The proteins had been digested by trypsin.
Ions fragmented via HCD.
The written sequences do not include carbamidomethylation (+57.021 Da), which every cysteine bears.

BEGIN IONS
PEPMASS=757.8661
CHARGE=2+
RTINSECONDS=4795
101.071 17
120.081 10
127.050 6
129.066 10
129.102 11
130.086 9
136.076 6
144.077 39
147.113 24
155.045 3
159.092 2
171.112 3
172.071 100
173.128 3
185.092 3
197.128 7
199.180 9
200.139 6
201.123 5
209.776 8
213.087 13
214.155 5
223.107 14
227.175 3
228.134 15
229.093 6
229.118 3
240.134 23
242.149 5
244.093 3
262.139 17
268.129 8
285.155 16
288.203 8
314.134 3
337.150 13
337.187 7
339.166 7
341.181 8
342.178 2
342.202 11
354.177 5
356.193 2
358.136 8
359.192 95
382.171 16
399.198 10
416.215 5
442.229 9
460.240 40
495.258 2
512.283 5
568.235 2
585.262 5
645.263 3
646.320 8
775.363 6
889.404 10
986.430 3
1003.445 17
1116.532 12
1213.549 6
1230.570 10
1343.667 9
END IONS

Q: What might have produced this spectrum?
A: [Carbamyl]-QLNLNNEWTPDK
Probability correct: 0.99

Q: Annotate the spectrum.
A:
Q immonium 101.071
y1-18 129.102
y1-17 130.086
a1 144.077
y1 147.113
W immonium 159.092
b1 172.071
PD-28 internal 185.092
LN-28 internal 200.139
PD internal 213.087
LN internal 228.134
NN internal 229.093
NE internal 244.093
y2 262.139
b2-17 268.129
b2 285.155
TPD internal 314.134
y3-18 341.181
NLN internal 342.178
NNE internal 358.136
y3 359.192
b3-17 382.171
b3 399.198
y4-18 442.229
y4 460.240
b4-17 495.258
b4 512.283
y5 646.320
y6 775.363
y7 889.404
y8 1003.445
y9 1116.532
y10-17 1213.549
y10 1230.570
y11 1343.667

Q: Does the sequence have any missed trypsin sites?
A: Zero.

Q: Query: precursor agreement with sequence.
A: Against the calculated m/z of 757.8653, the error is +1.0 ppm.

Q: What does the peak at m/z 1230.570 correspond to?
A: The peak at m/z 1230.570 belongs to y10, i.e. the last 10 residues (NLNNEWTPDK), charge 1+.

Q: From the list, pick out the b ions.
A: b1, b2, b3 and b4.